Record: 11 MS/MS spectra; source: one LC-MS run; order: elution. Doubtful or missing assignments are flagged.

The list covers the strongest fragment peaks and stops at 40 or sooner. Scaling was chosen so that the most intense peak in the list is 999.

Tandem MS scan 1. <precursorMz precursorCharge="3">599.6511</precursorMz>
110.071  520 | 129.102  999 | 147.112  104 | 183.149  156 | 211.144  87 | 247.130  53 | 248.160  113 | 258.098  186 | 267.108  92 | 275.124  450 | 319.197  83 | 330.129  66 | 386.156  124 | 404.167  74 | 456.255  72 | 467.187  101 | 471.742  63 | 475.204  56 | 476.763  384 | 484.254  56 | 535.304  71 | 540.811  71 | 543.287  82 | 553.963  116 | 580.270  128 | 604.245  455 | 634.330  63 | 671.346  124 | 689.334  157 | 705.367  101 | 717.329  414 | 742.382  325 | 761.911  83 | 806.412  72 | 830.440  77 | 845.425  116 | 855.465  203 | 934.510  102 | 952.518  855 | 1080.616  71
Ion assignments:
| m/z | ion |
|---|---|
| 147.112 | y1 |
| 248.160 | y2 |
| 319.197 | y3 |
| 456.255 | y4 |
| 543.287 | y5 |
| 671.346 | y6 |
| 742.382 | y7 |
| 855.465 | y8 |
| 952.518 | y9 |
| 476.763 | y9(2+) |
| 1080.616 | y10 |
| 540.811 | y10(2+) |
| 761.911 | y14(2+) |
| 830.440 | y15(2+) |
| 553.963 | y15(3+) |
| 275.124 | b2 |
| 404.167 | b3 |
| 475.204 | b4 |
| 604.245 | b5 |
| 717.329 | b6 |
| 845.425 | b7 |
| 471.742 | b8(2+) |
| 129.102 | y1-H2O |
| 934.510 | y9-H2O |
| 386.156 | b3-H2O |
| 247.130 | a2 |
| 689.334 | a6 |
| 183.149 | internal PL-CO |
| 211.144 | internal PL |
| 267.108 | internal HE |
| 330.129 | internal EAE |
| 467.187 | internal HEAE |
| 634.330 | internal PLAQSH |
| 110.071 | immonium H |
Candidates, best first:
1) HHEAEIKPLAQSHATK - 50%
2) HHEAELKPLAQSHATK - 50%
The I/L forms fit the peaks equally well.

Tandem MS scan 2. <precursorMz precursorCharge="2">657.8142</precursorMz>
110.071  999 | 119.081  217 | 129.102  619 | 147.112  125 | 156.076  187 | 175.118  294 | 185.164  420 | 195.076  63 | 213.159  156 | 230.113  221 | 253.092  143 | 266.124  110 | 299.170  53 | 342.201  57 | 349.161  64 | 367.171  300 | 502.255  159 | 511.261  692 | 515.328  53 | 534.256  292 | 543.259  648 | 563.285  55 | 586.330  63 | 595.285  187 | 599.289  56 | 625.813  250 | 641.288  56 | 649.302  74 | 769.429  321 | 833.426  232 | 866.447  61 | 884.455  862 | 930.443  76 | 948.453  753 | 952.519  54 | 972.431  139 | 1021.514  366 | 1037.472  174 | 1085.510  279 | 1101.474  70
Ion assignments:
| m/z | ion |
|---|---|
| 175.118 | y1 |
| 515.328 | y4 |
| 833.426 | y7 |
| 948.453 | y8 |
| 1085.510 | y9 |
| 543.259 | y9(2+) |
| 230.113 | b2 |
| 367.171 | b3 |
| 769.429 | y7-CH4SO |
| 884.455 | y8-CH4SO |
| 1021.514 | y9-CH4SO |
| 511.261 | y9-CH4SO(2+) |
| 349.161 | b3-H2O |
| 625.813 | precursor-CH4SO(2+) |
| 649.302 | precursor-NH3(2+) |
| 110.071 | immonium H |
Candidates, best first:
1) TQHN(deam)GM(ox)NNIIR - 99%

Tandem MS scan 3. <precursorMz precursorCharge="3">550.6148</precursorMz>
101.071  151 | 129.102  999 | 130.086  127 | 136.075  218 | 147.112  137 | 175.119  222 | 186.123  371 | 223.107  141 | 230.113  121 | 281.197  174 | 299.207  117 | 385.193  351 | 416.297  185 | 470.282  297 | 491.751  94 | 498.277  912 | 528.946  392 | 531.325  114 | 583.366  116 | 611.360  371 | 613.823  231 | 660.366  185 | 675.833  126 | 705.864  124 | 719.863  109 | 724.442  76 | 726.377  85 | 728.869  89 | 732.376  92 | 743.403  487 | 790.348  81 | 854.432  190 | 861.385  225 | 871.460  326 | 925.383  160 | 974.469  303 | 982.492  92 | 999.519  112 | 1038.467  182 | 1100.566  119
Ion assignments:
| m/z | ion |
|---|---|
| 147.112 | y1 |
| 925.383 | y7 |
| 1038.467 | y8 |
| 385.193 | b4 |
| 498.277 | b5 |
| 611.360 | b6 |
| 724.442 | b7 |
| 613.823 | b11(2+) |
| 129.102 | y1-H2O |
| 130.086 | y1-NH3 |
| 790.348 | y6-CH4SO |
| 861.385 | y7-CH4SO |
| 974.469 | y8-CH4SO |
| 470.282 | a5 |
| 583.366 | a6 |
| 528.946 | precursor-CH4SO(3+) |
Candidates, best first:
1) RGGNIILAC(cam)RDM(ox)EK selected as M+1 - 90%

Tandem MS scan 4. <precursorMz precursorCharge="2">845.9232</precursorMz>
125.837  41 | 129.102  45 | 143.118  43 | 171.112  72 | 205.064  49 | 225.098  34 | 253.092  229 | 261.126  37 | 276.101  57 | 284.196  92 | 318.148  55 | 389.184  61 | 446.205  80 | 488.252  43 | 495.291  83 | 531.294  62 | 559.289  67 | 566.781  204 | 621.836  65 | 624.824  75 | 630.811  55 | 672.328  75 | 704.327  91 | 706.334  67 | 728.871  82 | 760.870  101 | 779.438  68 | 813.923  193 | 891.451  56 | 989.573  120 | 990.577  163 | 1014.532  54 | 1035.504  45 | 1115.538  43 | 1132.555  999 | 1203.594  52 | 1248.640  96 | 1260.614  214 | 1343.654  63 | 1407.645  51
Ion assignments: none
Candidates, best first: no reliable match

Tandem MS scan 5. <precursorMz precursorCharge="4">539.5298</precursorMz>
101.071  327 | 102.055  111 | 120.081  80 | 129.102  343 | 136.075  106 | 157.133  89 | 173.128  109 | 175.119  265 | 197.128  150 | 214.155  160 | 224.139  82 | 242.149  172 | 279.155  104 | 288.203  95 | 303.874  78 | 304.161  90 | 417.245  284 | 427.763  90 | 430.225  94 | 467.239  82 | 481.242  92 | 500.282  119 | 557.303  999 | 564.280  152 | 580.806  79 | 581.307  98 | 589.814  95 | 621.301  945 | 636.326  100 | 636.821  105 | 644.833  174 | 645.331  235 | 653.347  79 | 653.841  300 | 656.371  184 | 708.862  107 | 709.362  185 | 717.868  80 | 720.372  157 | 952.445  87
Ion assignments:
| m/z | ion |
|---|---|
| 175.119 | y1 |
| 304.161 | y2 |
| 417.245 | y3 |
| 564.280 | y4 |
| 621.301 | y5 |
| 720.372 | y6 |
| 242.149 | b2 |
| 589.814 | b10(2+) |
| 653.841 | b11(2+) |
| 717.868 | b12(2+) |
| 500.282 | y4-CH4SO |
| 557.303 | y5-CH4SO |
| 656.371 | y6-CH4SO |
| 224.139 | b2-H2O |
| 481.242 | b8-NH3(2+) |
| 580.806 | b10-H2O(2+) |
| 644.833 | b11-H2O(2+) |
| 645.331 | b11-NH3(2+) |
| 708.862 | b12-H2O(2+) |
| 709.362 | b12-NH3(2+) |
| 101.071 | a1 |
| 214.155 | a2 |
| 102.055 | immonium E |
| 581.307 | b10-H2O(2+) isotope |
Candidates, best first:
1) QLIQDKDHLSQQVGM(ox)LER selected as M+1 - 99%

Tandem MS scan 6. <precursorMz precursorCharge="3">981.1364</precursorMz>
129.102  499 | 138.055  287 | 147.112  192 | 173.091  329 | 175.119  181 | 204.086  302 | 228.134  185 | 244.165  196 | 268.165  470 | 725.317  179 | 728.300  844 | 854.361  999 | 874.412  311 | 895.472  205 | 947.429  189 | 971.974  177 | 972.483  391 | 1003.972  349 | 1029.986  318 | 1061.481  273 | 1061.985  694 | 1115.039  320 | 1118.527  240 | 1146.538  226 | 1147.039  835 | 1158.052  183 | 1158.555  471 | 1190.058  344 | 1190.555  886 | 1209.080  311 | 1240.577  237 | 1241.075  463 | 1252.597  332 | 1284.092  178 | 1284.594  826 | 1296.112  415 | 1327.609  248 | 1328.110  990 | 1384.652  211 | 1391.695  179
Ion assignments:
| m/z | ion |
|---|---|
| 175.119 | y1 |
| 947.429 | y17(2+) |
| 1003.972 | y18(2+) |
| 1061.481 | y19(2+) |
| 1146.538 | y21(2+) |
| 1190.058 | y22(2+) |
| 1240.577 | y23(2+) |
| 1284.092 | y24(2+) |
| 1327.609 | y25(2+) |
| 173.091 | b2 |
| 971.974 | y18-CH4SO(2+) |
| 1158.052 | y22-CH4SO(2+) |
| 268.165 | b3-H2O |
| 972.483 | y18-CH4SO(2+) isotope |
| 1061.985 | y19(2+) isotope |
| 1147.039 | y21(2+) isotope |
| 1158.555 | y22-CH4SO(2+) isotope |
| 1190.555 | y22(2+) isotope |
| 1241.075 | y23(2+) isotope |
| 1284.594 | y24(2+) isotope |
| 1328.110 | y25(2+) isotope |
Candidates, best first:
1) ATLSSTSGLDLM(ox)SESGEGEISPQREVSR selected as M+2 - 85%

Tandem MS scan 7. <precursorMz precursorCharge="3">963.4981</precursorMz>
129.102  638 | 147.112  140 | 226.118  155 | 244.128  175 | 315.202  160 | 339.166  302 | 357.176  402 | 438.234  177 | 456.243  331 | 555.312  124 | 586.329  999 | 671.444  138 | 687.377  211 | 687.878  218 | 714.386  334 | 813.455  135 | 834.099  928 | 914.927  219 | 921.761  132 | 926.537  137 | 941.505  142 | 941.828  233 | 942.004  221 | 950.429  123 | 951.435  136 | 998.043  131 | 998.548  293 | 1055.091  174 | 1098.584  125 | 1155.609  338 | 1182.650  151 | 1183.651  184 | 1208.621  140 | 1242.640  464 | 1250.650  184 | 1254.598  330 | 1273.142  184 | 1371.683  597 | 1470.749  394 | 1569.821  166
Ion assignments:
| m/z | ion |
|---|---|
| 147.112 | y1 |
| 671.444 | y6 |
| 1182.650 | y11 |
| 941.505 | y18(2+) |
| 998.043 | y19(2+) |
| 244.128 | b3 |
| 129.102 | y1-H2O |
| 226.118 | b3-H2O |
| 942.004 | y18(2+) isotope |
| 998.548 | y19(2+) isotope |
| 1183.651 | y11 isotope |
Candidates, best first:
1) VSGVEC(cam)M(ox)IIANDATVKGGAYYPVTVKK selected as M+2 - 55%

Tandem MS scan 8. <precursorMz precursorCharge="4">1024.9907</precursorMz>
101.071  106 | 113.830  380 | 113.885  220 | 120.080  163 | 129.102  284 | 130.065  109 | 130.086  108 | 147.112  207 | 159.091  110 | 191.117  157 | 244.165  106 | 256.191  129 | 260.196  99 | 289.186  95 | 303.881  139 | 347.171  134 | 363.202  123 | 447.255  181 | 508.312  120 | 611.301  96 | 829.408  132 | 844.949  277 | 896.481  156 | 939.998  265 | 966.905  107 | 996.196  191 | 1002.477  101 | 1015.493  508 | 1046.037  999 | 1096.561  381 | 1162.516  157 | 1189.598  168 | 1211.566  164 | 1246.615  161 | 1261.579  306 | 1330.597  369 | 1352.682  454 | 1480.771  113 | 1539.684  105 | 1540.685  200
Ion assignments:
| m/z | ion |
|---|---|
| 147.112 | y1 |
| 1352.682 | y12 |
| 1480.771 | y13 |
| 896.481 | y16(2+) |
| 939.998 | y17(2+) |
| 1046.037 | y19(2+) |
| 1096.561 | y20(2+) |
| 1189.598 | y21(2+) |
| 1246.615 | y22(2+) |
| 347.171 | b3 |
| 1162.516 | b10 |
| 1261.579 | b11 |
| 129.102 | y1-H2O |
| 130.086 | y1-NH3 |
| 191.117 | a2 |
| 611.301 | internal PDSPTI |
| 101.071 | immonium Q |
| 120.080 | immonium F |
| 159.091 | immonium W |
Candidates, best first:
1) AFQYVETHGEVC(cam)P(ox)ANWTPDSPTIKPSPAASKEYFQK - 25%
2) AFQYVETHGEVC(cam)PANW(ox)TPDSPTIKPSPAASKEYFQK - 10%
These differ only in where the modification sits.

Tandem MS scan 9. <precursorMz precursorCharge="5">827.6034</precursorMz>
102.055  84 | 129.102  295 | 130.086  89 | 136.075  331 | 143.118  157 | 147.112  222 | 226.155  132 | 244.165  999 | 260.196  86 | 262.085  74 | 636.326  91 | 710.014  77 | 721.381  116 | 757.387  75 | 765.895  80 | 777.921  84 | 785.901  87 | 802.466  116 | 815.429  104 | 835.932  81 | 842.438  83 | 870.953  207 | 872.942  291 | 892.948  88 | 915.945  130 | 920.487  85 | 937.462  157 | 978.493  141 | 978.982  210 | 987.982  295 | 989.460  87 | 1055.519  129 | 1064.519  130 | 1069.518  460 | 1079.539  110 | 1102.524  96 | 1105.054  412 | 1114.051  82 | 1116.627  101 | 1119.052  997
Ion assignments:
| m/z | ion |
|---|---|
| 147.112 | y1 |
| 260.196 | y2 |
| 244.165 | y4(2+) |
| 802.466 | y7 |
| 1116.627 | y10 |
| 835.932 | y15(2+) |
| 915.945 | y16(2+) |
| 989.460 | y17(2+) |
| 721.381 | b14(2+) |
| 777.921 | b15(2+) |
| 842.438 | b16(2+) |
| 870.953 | b17(2+) |
| 920.487 | b18(2+) |
| 129.102 | y1-H2O |
| 130.086 | y1-NH3 |
| 143.118 | a2 |
| 262.085 | internal NM(ox) |
| 102.055 | immonium E |
Candidates, best first:
1) GLPDDHAGPIRVVNIEGVDSNM(ox)C(cam)C(cam)GTHVSNLSDLQVIK selected as M+1 - 90%

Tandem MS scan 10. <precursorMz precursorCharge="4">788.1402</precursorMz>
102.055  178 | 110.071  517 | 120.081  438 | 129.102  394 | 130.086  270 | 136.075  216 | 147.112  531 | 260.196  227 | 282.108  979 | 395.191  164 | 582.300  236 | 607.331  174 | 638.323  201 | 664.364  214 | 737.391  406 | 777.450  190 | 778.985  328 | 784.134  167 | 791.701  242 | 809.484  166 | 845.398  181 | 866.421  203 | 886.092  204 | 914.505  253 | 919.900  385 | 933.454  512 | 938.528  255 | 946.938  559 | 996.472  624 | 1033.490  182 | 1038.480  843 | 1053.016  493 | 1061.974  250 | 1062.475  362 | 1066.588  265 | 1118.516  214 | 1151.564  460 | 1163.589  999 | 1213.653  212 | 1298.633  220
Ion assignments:
| m/z | ion |
|---|---|
| 147.112 | y1 |
| 664.364 | y6 |
| 777.450 | y7 |
| 914.505 | y8 |
| 919.900 | b14(2+) |
| 1061.974 | b17(2+) |
| 1118.516 | b18(2+) |
| 791.701 | b19(3+) |
| 886.092 | b22(3+) |
| 129.102 | y1-H2O |
| 130.086 | y1-NH3 |
| 102.055 | immonium E |
| 110.071 | immonium H |
| 120.081 | immonium F |
| 1062.475 | b17(2+) isotope |
Candidates, best first:
1) RLRPEEMFETW(kyn)EDDLNGIHIVAFAEK - 30%

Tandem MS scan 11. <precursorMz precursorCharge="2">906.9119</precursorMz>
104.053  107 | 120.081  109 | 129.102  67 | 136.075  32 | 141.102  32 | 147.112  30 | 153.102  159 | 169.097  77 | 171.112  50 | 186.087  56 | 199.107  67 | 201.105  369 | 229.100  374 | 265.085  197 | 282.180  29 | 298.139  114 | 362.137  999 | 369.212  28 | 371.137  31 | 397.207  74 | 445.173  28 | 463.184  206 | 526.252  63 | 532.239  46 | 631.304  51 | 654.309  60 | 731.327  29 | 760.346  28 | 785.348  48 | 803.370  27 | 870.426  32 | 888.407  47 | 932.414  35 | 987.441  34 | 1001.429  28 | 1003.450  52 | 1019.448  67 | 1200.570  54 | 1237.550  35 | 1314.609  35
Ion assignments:
| m/z | ion |
|---|---|
| 265.085 | y2 |
| 362.137 | y3 |
| 463.184 | y4 |
| 532.239 | b5 |
| 631.304 | b6 |
| 760.346 | b7 |
| 888.407 | b8 |
| 1019.448 | b9 |
| 1237.550 | b11 |
| 445.173 | y4-H2O |
| 1001.429 | b9-H2O |
| 141.102 | internal PA-CO |
| 169.097 | internal PA |
| 171.112 | internal TP-CO |
| 199.107 | internal TP |
| 201.105 | internal PM-CO |
| 229.100 | internal PM |
| 298.139 | internal PAE |
| 397.207 | internal PAEV |
| 526.252 | internal PAEVE |
| 654.309 | internal PAEVEQ |
| 104.053 | immonium M |
| 120.081 | immonium F |
Candidates, best first:
1) FSPAEVEQMFALTPMD - 99%

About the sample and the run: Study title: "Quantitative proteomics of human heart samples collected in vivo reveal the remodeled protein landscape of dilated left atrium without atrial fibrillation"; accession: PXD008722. The material is from Homo sapiens. Conditions of this sample: material: right atrium biopsy; clinical group: mitral valve regurgitation; fraction: 12. The sample was digested using trypsin. Fragment spectra were generated by HCD and measured on Q Exactive.